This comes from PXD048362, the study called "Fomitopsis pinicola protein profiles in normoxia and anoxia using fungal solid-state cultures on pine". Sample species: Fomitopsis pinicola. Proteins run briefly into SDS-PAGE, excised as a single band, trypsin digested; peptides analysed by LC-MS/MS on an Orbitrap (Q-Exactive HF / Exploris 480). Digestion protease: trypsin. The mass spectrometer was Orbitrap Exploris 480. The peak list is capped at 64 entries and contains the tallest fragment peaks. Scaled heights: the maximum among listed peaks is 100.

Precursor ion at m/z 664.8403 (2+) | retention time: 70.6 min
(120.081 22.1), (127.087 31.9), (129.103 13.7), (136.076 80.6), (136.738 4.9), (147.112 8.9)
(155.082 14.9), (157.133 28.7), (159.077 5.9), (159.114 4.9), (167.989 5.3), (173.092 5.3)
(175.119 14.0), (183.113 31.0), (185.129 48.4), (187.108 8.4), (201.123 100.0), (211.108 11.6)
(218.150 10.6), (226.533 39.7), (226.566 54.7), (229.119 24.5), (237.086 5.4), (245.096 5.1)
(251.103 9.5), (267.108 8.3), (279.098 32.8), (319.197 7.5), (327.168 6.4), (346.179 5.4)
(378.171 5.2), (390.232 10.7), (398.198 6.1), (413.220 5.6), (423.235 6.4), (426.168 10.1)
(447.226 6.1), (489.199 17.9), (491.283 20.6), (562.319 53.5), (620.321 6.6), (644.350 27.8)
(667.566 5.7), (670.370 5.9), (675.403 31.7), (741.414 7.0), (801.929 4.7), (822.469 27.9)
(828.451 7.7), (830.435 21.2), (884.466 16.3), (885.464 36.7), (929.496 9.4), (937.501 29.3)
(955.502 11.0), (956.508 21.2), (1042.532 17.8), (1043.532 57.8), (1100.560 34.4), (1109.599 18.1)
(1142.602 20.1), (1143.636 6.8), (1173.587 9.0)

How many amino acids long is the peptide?
Residue count: 12.

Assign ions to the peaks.
y1+ at 147.112 | y2+ at 218.150 | y3+ at 319.197 | y4+ at 390.232 | y5+ at 491.283 | y6+ at 562.319 | y7+ at 675.403 | y8+ at 822.469 | y9+ at 937.501 | y10+ at 1100.560 | b2+ at 229.119 | y1-H2O+ at 129.103 | b2-H2O+ at 211.108 | b4-H2O+ at 489.199 | a2+ at 201.123 | AT-H2O internal at 155.082 | AT internal at 173.092 | YD-CO internal at 251.103 | YD internal at 279.098 | YDF internal at 426.168 | DFLA internal at 447.226 | immonium F at 120.081 | immonium Y at 136.076

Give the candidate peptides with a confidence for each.
EVYDFLATATAK
Probability correct: 99%
Further peaks fit a co-eluting peptide: ALVSAGSAFVTFR (2+), giving y1+ at 175.119 | b2+ at 185.129 | y3+ at 423.235 | y8+ at 884.466 | y9+ at 955.502 | y10+ at 1042.532